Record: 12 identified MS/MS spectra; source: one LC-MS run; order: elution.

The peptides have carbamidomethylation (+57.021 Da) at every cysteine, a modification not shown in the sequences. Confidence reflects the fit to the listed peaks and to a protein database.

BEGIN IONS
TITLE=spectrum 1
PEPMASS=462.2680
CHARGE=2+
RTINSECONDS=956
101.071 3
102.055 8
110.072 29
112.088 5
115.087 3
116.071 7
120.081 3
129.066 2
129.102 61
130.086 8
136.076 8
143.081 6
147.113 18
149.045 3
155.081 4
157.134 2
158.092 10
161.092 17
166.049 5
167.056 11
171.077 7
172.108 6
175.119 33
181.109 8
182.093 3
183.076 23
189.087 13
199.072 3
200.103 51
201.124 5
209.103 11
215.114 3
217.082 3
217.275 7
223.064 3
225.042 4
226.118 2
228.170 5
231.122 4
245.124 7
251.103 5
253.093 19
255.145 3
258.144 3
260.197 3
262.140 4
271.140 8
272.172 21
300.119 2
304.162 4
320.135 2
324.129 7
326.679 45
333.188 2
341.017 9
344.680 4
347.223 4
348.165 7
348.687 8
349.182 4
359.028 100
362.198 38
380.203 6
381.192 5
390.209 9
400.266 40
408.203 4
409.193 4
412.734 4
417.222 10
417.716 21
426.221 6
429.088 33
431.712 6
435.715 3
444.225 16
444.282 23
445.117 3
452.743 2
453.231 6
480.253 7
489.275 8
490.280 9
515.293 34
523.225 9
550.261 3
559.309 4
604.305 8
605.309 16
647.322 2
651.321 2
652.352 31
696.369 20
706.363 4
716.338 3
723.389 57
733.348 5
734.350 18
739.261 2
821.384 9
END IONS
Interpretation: VKHDPSLK [probable, 90%]
Formula: C41H70N12O12 | Backbone bonds with an ion: 6 of 7
Peak assignments: 110.072 = imm H; 129.102 = y1-H2O; 130.086 = y1-NH3; 147.113 = y1; 228.170 = b2; 260.197 = y2; 348.687 = y6++; 412.734 = y7++; 444.282 = y4; 480.253 = b4; 559.309 = y5; 696.369 = y6
Likely co-fragmented peptide: TSEDVSQR/2 at m/z 461.22, with 175.119 = y1; 189.087 = b2; 390.209 = y3; 489.275 = y4; 604.305 = y5; 733.348 = y6

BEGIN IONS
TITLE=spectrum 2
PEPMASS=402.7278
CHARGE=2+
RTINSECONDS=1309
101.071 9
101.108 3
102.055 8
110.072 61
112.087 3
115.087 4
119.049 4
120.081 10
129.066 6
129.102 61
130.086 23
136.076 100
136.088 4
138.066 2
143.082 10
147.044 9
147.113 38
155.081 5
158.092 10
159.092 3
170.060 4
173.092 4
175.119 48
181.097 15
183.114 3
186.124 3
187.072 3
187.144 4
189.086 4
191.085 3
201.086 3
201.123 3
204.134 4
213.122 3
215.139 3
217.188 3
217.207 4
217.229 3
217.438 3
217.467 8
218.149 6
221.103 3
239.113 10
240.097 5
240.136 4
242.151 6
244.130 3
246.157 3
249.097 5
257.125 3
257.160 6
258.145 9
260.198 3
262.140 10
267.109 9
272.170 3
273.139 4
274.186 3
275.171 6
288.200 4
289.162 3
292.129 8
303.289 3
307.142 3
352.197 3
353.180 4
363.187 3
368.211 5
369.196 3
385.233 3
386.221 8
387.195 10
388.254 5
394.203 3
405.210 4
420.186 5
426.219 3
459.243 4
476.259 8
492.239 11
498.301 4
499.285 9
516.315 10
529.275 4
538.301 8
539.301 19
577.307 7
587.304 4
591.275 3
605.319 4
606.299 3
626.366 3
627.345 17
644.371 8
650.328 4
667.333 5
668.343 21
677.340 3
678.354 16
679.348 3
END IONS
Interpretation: KALETDK [probable, 90%]
Formula: C34H61N9O13 | Backbone bonds with an ion: 4 of 6
Peak assignments: 101.108 = a1; 102.055 = imm E; 129.102 = y1-H2O; 130.086 = y1-NH3; 147.113 = y1; 183.114 = b2-NH3; 213.122 = b4-NH3++; 244.130 = y2-H2O; 262.140 = y2; 363.187 = y3; 587.304 = y5-H2O; 605.319 = y5

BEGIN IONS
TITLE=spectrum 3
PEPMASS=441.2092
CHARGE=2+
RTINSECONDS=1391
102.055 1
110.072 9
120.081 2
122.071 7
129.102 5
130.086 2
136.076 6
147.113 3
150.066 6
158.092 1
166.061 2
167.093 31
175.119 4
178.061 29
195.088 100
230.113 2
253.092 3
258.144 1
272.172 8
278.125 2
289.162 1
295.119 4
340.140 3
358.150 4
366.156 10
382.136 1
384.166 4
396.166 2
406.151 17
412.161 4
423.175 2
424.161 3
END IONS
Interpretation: DHELDPR [probable, 90%]
Formula: C36H56N12O14 | Backbone bonds with an ion: 4 of 6
Peak assignments: 102.055 = imm E; 110.072 = imm H; 158.092 = y1-NH3; 175.119 = y1; 253.092 = b2; 272.172 = y2; 382.136 = b3

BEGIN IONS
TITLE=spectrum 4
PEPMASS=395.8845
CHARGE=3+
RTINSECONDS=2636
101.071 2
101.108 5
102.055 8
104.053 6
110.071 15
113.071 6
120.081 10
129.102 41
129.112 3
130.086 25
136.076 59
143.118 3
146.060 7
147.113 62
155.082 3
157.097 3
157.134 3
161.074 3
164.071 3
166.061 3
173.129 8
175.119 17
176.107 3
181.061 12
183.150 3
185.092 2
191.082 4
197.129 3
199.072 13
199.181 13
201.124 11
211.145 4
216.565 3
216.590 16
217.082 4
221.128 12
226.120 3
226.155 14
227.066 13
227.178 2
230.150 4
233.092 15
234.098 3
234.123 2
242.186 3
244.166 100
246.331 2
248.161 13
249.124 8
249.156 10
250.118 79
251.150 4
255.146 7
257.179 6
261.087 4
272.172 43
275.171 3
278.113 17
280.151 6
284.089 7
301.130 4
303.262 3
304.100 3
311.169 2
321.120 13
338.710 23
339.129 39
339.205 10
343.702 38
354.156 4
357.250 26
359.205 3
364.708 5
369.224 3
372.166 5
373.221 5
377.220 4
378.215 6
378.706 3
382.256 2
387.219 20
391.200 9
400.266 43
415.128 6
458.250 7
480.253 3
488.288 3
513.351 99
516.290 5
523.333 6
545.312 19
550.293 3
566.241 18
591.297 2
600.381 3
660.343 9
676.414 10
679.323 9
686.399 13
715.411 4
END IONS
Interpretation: HYAVDSIRPK [confident, 99%]
Formula: C53H84N16O15 | Backbone bonds with an ion: 8 of 9
Peak assignments: 101.108 = imm K; 110.071 = imm H; 129.102 = y1-H2O; 129.112 = imm R; 130.086 = y1-NH3; 136.076 = imm Y; 147.113 = y1; 226.155 = y2-H2O; 244.166 = y2; 257.179 = y4++; 301.130 = b2; 354.156 = b3-H2O; 372.166 = b3; 382.256 = y3-H2O; 400.266 = y3; 513.351 = y4; 600.381 = y5; 715.411 = y6
Likely co-fragmented peptide: EDGMLPK/2 at m/z 395.19, with 357.250 = y3; 488.288 = y4; 545.312 = y5; 660.343 = y6

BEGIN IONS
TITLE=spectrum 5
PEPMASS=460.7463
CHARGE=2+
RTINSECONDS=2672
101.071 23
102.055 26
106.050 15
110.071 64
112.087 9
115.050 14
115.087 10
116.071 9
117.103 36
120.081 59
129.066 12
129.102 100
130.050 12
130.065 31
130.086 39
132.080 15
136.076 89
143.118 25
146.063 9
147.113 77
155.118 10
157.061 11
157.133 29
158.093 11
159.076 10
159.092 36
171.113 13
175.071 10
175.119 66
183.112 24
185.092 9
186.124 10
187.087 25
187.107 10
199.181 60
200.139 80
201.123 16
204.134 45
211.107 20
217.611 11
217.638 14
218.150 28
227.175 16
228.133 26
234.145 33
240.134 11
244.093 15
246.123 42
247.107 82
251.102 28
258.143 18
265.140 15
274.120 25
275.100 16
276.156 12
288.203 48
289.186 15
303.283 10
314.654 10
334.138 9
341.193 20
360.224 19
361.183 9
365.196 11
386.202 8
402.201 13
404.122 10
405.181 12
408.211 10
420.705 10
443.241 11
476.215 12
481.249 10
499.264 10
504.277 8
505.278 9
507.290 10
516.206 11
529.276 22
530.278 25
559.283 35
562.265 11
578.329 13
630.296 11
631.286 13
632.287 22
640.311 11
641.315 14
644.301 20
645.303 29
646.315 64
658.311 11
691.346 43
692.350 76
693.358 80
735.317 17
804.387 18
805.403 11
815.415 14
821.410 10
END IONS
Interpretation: VQDAFAAAK [confident, 99%]
Formula: C41H65N11O13 | Backbone bonds with an ion: 8 of 8
Peak assignments: 101.071 = imm Q; 120.081 = imm F; 129.102 = y1-H2O; 130.086 = y1-NH3; 147.113 = y1; 200.139 = a2; 201.123 = y2-NH3; 211.107 = b2-NH3; 218.150 = y2; 228.133 = b2; 289.186 = y3; 334.138 = internal DAF; 360.224 = y4; 361.183 = internal AFAA; 402.201 = y8-H2O++; 507.290 = y5; 578.329 = y6; 693.358 = y7; 804.387 = y8-NH3; 821.410 = y8

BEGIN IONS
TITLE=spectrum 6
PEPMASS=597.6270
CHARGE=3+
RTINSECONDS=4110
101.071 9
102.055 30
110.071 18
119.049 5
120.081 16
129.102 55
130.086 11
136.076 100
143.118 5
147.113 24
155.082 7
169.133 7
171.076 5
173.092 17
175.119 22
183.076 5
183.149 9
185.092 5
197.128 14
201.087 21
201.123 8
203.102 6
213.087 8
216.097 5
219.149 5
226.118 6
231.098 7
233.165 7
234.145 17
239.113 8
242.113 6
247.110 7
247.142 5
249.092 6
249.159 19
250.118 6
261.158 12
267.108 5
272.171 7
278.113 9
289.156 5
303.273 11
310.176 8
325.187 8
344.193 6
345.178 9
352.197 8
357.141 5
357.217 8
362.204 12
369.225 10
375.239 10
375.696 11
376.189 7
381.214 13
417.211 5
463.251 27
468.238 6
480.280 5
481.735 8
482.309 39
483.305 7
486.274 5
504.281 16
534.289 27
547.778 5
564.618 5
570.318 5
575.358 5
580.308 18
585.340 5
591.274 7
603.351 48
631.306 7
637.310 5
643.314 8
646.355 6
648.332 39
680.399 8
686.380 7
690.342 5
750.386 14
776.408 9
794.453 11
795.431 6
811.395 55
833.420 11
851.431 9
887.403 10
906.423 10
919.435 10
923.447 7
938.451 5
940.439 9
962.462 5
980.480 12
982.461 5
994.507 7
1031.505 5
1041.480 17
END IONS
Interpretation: KFVEVM(ox)TEYNATQSK [confident, 99%]
Formula: C78H123N19O27S | Backbone bonds with an ion: 12 of 14
Peak assignments: 101.071 = imm Q; 102.055 = imm E; 120.081 = imm F; 129.102 = y1-H2O; 130.086 = y1-NH3; 136.076 = imm Y; 147.113 = y1; 173.092 = y3-NH3++; 203.102 = internal TE-CO; 213.087 = internal TE-H2O; 216.097 = internal QS; 219.149 = internal FV-CO; 231.098 = internal TE; 234.145 = y2; 247.110 = internal VM(ox); 247.142 = internal FV; 249.092 = internal M(ox)T; 250.118 = internal YN-CO; 278.113 = internal YN; 344.193 = y3-H2O; 345.178 = y3-NH3; 362.204 = y3; 375.239 = b3; 375.696 = b6++; 376.189 = internal FVE; 417.211 = b7-H2O++; 463.251 = y4; 481.735 = b8-H2O++; 486.274 = b4-H2O; 504.281 = b4; 534.289 = y5; 575.358 = a5; 585.340 = b5-H2O; 603.351 = b5; 631.306 = y6-NH3; 648.332 = y6; 750.386 = b6; 811.395 = y7; 833.420 = b7-H2O; 851.431 = b7; 940.439 = y8; 962.462 = b8-H2O; 980.480 = b8; 1041.480 = y9

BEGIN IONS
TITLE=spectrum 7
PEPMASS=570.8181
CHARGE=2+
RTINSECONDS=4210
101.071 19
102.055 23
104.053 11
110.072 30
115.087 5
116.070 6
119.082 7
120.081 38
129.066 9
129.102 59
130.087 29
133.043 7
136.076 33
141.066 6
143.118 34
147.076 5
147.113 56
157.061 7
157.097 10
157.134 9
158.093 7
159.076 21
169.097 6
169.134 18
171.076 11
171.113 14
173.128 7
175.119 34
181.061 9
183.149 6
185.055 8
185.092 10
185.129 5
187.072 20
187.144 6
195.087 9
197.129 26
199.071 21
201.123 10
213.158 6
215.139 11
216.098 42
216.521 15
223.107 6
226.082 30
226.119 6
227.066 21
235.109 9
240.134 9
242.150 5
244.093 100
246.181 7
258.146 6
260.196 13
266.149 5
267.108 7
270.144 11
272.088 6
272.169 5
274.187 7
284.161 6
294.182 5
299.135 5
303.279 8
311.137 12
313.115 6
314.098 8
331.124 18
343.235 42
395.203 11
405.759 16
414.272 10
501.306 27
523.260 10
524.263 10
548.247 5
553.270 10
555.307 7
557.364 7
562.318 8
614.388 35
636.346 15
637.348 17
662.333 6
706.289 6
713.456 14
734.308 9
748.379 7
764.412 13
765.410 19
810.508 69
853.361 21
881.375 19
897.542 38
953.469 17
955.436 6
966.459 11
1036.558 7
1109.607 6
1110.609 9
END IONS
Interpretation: NESPVISAPVK [confident, 99%]
Formula: C50H85N13O17 | Backbone bonds with an ion: 9 of 10
Peak assignments: 102.055 = imm E; 129.102 = y1-H2O; 130.087 = y1-NH3; 147.113 = y1; 216.098 = a2; 226.082 = b2-H2O; 227.066 = b2-NH3; 242.150 = y5-H2O++; 244.093 = b2; 246.181 = y2; 266.149 = internal SPV-H2O; 284.161 = internal SPV; 313.115 = b3-H2O; 314.098 = b3-NH3; 331.124 = b3; 343.235 = y3; 405.759 = y8++; 414.272 = y4; 501.306 = y5; 614.388 = y6; 713.456 = y7; 810.508 = y8; 897.542 = y9

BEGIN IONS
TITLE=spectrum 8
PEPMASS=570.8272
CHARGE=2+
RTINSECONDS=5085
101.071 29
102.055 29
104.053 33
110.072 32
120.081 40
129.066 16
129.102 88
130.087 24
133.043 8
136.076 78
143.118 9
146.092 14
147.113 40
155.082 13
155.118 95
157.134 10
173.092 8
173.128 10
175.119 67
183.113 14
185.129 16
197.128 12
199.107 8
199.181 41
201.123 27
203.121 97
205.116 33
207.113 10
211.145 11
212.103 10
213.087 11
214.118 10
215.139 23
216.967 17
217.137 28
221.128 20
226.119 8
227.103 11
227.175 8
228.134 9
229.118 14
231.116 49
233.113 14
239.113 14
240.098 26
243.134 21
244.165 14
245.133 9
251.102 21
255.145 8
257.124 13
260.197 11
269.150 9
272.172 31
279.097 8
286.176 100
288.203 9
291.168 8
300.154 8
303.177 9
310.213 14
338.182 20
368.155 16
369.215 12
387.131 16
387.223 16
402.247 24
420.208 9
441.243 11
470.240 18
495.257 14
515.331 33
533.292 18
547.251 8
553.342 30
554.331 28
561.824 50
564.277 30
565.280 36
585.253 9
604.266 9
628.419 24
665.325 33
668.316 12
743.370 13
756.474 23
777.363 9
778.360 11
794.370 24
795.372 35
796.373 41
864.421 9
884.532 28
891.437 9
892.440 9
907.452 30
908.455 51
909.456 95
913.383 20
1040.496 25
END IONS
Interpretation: QQQQLLNLR [probable, 90%]
Formula: C48H85N17O15 | Backbone bonds with an ion: 7 of 8
Peak assignments: 101.071 = a1; 175.119 = y1; 239.113 = b2-H2O; 240.098 = b2-NH3; 257.124 = b2; 288.203 = y2; 368.155 = b3-NH3; 402.247 = y3; 515.331 = y4; 561.824 = precursor-H2O++; 628.419 = y5; 756.474 = y6; 884.532 = y7
Likely co-fragmented peptide: VMLETPEYR/2 at m/z 569.28, with 231.116 = b2; 338.182 = y2; 564.277 = y4; 665.325 = y5; 794.370 = y6; 907.452 = y7

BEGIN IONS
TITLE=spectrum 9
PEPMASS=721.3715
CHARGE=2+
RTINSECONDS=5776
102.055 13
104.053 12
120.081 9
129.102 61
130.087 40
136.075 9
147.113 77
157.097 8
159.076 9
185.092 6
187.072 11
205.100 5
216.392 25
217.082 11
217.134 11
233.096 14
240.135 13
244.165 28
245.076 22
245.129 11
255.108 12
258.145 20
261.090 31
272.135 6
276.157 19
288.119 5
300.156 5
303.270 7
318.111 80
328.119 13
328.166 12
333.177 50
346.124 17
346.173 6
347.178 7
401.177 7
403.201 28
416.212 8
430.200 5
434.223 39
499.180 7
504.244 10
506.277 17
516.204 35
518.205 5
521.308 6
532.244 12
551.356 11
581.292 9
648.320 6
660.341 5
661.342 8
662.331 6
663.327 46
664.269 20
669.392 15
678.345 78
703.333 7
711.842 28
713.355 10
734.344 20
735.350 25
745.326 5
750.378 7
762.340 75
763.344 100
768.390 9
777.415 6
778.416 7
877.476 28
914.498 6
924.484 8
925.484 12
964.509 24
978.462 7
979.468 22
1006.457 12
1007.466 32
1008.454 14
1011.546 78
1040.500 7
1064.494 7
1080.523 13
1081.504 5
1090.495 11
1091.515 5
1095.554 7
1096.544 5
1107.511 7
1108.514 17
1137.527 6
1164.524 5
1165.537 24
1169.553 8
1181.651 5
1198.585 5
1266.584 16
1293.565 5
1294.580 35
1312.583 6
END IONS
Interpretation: MEGLPSGTPQSLPK [confident, 99%]
Formula: C62H104N16O21S | Backbone bonds with an ion: 7 of 13
Peak assignments: 102.055 = imm E; 104.053 = imm M; 129.102 = y1-H2O; 130.087 = y1-NH3; 147.113 = y1; 233.096 = a2; 244.165 = y2; 261.090 = b2; 300.156 = internal EGL; 318.111 = b3; 506.277 = y10++; 669.392 = y6; 914.498 = y9; 1011.546 = y10; 1181.651 = y12; 1198.585 = b12
Likely co-fragmented peptide: DREDFVPFTGEK/2 at m/z 720.34, with 272.135 = b2; 276.157 = y2; 333.177 = y3; 401.177 = b3; 434.223 = y4; 516.204 = b4; 581.292 = y5; 678.345 = y6; 762.340 = b6; 777.415 = y7; 924.484 = y8; 1006.457 = b8; 1107.511 = b9; 1164.524 = b10; 1293.565 = b11

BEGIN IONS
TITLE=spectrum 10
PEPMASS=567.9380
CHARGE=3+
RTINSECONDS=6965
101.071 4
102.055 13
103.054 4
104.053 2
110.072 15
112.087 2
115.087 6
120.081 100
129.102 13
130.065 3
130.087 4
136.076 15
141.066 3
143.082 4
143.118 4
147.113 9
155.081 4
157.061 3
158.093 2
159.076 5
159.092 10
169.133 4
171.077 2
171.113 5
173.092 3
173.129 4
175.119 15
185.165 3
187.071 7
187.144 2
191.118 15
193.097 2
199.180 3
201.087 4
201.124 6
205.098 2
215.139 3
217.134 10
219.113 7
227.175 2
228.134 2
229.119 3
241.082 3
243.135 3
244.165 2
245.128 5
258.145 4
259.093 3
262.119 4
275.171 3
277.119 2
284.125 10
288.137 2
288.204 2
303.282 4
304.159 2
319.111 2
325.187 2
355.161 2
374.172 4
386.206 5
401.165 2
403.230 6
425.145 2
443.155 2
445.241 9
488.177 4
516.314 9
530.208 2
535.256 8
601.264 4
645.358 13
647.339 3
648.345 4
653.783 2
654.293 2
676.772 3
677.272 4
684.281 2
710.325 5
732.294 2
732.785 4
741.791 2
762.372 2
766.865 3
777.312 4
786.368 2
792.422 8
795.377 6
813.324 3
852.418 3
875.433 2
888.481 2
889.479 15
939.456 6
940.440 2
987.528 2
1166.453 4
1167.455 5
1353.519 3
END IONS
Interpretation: AAEEEPGEPFEIVER [confident, 99%]
Formula: C74H112N18O28 | Backbone bonds with an ion: 11 of 14
Peak assignments: 102.055 = imm E; 112.087 = imm R-NH3; 115.087 = a2; 120.081 = imm F; 143.082 = b2; 158.093 = y1-NH3; 175.119 = y1; 284.125 = internal EPG; 304.159 = y2; 374.172 = internal EPF; 386.206 = y3-NH3; 401.165 = b4; 403.230 = y3; 445.241 = y7++; 516.314 = y4; 530.208 = b5; 645.358 = y5; 684.281 = b7; 792.422 = y6; 813.324 = b8; 889.479 = y7

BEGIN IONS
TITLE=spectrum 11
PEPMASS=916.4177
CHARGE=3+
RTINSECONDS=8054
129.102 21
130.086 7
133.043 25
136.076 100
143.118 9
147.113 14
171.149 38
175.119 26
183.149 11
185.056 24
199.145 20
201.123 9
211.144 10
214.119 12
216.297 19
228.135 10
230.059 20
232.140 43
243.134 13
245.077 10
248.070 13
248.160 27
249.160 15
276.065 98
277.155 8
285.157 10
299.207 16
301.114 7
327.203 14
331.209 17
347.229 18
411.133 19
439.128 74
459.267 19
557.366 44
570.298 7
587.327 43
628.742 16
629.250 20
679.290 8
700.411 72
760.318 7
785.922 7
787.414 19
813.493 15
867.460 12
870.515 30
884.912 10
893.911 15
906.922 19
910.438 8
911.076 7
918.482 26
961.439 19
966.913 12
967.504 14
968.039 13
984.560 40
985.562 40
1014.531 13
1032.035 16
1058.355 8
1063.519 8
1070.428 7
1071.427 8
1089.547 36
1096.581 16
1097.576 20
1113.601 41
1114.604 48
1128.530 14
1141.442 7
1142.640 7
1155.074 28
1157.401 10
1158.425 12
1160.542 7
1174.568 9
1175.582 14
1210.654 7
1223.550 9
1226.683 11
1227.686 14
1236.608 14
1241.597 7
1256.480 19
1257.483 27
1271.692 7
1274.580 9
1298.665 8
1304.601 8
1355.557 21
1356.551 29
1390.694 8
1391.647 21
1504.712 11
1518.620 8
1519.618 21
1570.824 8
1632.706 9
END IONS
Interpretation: CDYMDEVTYGELEKEEAQPIVTK [confident, 99%]
Formula: C118H183N27O44S2 | Backbone bonds with an ion: 14 of 22
Peak assignments: 129.102 = y1-H2O; 130.086 = y1-NH3; 133.043 = a1; 136.076 = imm Y; 147.113 = y1; 248.070 = a2; 248.160 = y2; 276.065 = b2; 347.229 = y3; 411.133 = a3; 439.128 = b3; 557.366 = y5; 785.922 = y14++; 867.460 = y15++; 967.504 = y17++; 1014.531 = y9; 1032.035 = y18++; 1089.547 = y19++; 1142.640 = y10; 1155.074 = y20++; 1236.608 = y21++; 1271.692 = y11; 1570.824 = y14
Likely co-fragmented peptide: VVNDDCTHEADVYIENGIIQQVGR/3 at m/z 915.44, with 175.119 = y1; 199.145 = b2; 232.140 = y2; 331.209 = y3; 459.267 = y4; 587.327 = y5; 700.411 = y6; 813.493 = y7; 870.515 = y8; 984.560 = y9; 1070.428 = b9; 1113.601 = y10; 1226.683 = y11; 1256.480 = b11; 1355.557 = b12; 1518.620 = b13

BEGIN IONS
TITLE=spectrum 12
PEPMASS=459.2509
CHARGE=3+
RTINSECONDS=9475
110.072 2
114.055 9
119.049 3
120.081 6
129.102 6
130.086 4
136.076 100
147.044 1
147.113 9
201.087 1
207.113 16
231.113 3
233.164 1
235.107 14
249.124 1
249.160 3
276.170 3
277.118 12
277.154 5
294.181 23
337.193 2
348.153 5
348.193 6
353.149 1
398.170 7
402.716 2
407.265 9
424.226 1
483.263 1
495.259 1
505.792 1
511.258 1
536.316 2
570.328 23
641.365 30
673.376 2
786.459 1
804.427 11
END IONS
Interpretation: EFAEILHFTLR [probable, 90%]
Formula: C65H98N16O17 | Backbone bonds with an ion: 5 of 10
Peak assignments: 110.072 = imm H; 120.081 = imm F; 249.124 = a2; 277.118 = b2; 337.193 = y5++; 348.153 = b3; 505.792 = y8-H2O++; 536.316 = y4; 673.376 = y5; 786.459 = y6

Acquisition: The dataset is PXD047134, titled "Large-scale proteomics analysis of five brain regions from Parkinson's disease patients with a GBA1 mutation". The analysed material came from Homo sapiens. Experimental condition: material: brain tissue; clinical group: idiopathic Parkinson's disease. Digest: trypsin. Tandem mass spectra were obtained on Q Exactive HF by means of HCD fragmentation.